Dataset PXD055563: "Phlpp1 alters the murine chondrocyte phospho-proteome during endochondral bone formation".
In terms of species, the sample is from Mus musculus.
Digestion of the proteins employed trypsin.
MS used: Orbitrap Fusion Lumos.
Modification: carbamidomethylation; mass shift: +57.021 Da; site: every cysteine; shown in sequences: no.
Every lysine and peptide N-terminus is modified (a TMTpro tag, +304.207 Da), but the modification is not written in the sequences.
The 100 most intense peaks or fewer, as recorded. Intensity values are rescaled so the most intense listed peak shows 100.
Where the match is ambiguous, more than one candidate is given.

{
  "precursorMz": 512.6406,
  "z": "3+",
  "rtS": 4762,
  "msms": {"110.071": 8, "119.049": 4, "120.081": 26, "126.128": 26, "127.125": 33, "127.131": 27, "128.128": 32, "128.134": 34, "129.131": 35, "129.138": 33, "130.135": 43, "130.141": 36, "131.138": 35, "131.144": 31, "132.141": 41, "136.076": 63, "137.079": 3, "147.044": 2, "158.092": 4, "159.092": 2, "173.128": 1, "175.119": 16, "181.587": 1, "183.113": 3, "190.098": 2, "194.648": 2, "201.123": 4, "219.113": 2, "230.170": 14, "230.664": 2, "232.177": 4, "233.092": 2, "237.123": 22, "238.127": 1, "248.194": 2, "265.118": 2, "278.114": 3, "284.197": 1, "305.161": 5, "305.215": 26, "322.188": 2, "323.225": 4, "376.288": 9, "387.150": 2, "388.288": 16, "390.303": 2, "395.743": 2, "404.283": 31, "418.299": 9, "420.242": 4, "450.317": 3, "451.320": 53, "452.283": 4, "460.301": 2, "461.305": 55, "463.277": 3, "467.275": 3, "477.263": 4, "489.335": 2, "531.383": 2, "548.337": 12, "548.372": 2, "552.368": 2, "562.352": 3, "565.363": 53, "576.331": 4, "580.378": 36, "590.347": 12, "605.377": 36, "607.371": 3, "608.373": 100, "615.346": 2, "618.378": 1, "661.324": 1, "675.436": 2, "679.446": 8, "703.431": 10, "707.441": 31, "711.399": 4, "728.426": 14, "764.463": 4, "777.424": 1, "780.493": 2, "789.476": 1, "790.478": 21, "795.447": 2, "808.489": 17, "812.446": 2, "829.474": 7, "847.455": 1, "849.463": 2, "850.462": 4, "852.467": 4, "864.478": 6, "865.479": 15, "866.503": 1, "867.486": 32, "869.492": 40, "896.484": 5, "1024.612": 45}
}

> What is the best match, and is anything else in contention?
VGFVTYNK (confidence 0.99)

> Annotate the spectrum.
- 120.081: imm(F)
- 126.128: reporter ion
- 127.125: reporter ion
- 127.131: reporter ion
- 128.128: reporter ion
- 128.134: reporter ion
- 129.131: reporter ion
- 129.138: reporter ion
- 130.135: reporter ion
- 130.141: reporter ion
- 131.138: reporter ion
- 131.144: reporter ion
- 132.141: reporter ion
- 136.076: imm(Y)
- 137.079: imm(Y) isotope
- 173.128: internal VT-CO
- 183.113: internal VT-H2O
- 201.123: internal VT
- 237.123: internal TY-CO
- 238.127: internal TY-CO isotope
- 265.118: internal TY
- 278.114: internal YN
- 305.215: cleaved tag
- 376.288: a1
- 404.283: b1
- 451.320: y1
- 461.305: b2
- 548.337: y2-NH3
- 565.363: y2
- 580.378: a3
- 608.373: b3
- 679.446: a4
- 707.441: b4
- 711.399: y3-NH3
- 728.426: y3
- 780.493: a5
- 790.478: b5-H2O
- 808.489: b5
- 812.446: y4-NH3
- 829.474: y4

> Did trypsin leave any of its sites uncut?
It has none.

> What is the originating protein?
SEC24 homolog C, COPII coat complex component (Sec24c, G3X972), residues 549 to 556.